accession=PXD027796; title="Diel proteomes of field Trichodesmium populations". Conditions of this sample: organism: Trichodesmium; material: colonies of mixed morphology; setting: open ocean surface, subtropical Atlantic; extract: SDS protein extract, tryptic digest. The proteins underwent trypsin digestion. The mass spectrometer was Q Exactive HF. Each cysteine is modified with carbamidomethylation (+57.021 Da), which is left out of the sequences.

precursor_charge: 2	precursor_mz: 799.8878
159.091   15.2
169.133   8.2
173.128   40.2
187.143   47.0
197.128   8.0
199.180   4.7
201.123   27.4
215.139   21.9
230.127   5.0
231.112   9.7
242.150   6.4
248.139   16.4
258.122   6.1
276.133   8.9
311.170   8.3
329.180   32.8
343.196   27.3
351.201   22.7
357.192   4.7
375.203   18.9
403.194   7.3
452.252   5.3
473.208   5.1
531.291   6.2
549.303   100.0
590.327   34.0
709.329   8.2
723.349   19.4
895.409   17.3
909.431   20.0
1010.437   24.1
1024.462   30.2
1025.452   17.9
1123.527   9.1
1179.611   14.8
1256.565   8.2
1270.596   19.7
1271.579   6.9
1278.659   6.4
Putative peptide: not identified
Precursor neutral mass: 1597.761 Da